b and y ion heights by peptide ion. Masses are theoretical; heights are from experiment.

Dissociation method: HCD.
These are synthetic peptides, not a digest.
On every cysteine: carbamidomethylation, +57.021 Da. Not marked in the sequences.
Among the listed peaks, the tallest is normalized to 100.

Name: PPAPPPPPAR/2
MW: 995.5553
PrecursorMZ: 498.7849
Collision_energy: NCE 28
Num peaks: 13
175.119 9 y1
195.113 11 b2
266.150 33 b3
269.161 4 y5++
317.687 6 y6++
363.203 8 b4
366.214 100 y7++
450.259 15 y9++
537.314 7 y5
634.367 22 y6
731.420 35 y7
802.457 13 y8
899.510 9 y9

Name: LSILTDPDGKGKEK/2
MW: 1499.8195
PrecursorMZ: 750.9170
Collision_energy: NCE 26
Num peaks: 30
147.113 6 y1
201.123 14 b2
276.155 7 y2
314.207 32 b3
404.250 2 y3
427.292 14 b4
429.738 5 y8++
461.272 9 y4
487.251 2 y9++
528.339 5 b5
537.775 7 y10++
589.367 1 y5
594.317 29 y11++
613.343 2 b12++
643.366 24 b6
646.388 21 y6
650.859 34 y12++
677.864 9 b13++
694.375 24 y13++
761.415 3 y7
855.446 3 b8
858.468 100 y8
912.467 1 b9
973.495 25 y9
1040.562 2 b10
1074.543 53 y10
1187.627 23 y11
1225.679 5 b12
1300.711 3 y12
1354.721 3 b13

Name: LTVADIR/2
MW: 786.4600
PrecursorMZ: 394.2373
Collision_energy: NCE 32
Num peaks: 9
175.119 24 y1
215.139 17 b2
288.203 100 y2
385.245 1 b4
403.230 5 y3
474.267 28 y4
500.271 2 b5
573.336 60 y5
674.383 42 y6

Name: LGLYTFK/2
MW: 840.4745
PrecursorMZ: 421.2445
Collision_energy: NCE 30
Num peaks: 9
147.113 9 y1
171.113 15 b2
284.197 2 b3
294.181 22 y2
336.192 1 y5++
395.229 26 y3
558.292 31 y4
671.376 23 y5
728.398 100 y6

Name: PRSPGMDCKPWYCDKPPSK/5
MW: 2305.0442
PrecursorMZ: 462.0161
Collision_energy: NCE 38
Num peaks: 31
127.584 2 b2++
147.113 28 y1
171.100 8 b3++
186.120 7 y5+++
214.629 9 y4++
234.145 32 y2
248.137 10 b5++
254.161 41 b2
331.198 47 y3
341.193 47 b3
371.171 8 b7++
416.205 2 y7++
428.250 100 y4
495.267 98 b5
497.737 3 y8++
515.234 3 b9++
556.345 16 y5
626.308 10 b6
639.303 12 y10++
656.800 3 b11++
659.292 3 b16+++
671.372 8 y6
703.350 3 y11++
741.335 19 b7
831.403 13 y7
875.860 3 b14++
901.365 3 b8
994.466 10 y8
1029.460 4 b9
1180.546 2 y9
1277.598 4 y10

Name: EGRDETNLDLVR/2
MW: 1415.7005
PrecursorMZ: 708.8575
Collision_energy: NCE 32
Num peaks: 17
175.119 100 y1
187.071 7 b2
274.187 5 y2
343.172 5 b3
387.271 61 y3
458.199 7 b4
458.212 7 b8++
502.298 6 y4
515.725 6 b9++
644.336 47 y11++
729.425 7 y6
830.473 23 y7
959.516 18 y8
1030.444 82 b9
1074.543 16 y9
1143.528 20 b10
1242.596 9 b11

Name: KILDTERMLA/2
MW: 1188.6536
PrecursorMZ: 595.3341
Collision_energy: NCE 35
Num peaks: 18
203.139 2 y2
242.186 12 b2
334.180 1 y3
355.270 5 b3
428.748 4 b7++
470.297 3 b4
490.281 9 y4
494.268 3 b8++
550.810 3 b9++
571.345 1 b5
619.323 6 y5
700.388 1 b6
720.371 43 y6
835.398 37 y7
856.489 1 b7
948.482 100 y8
987.529 1 b8
1061.566 34 y9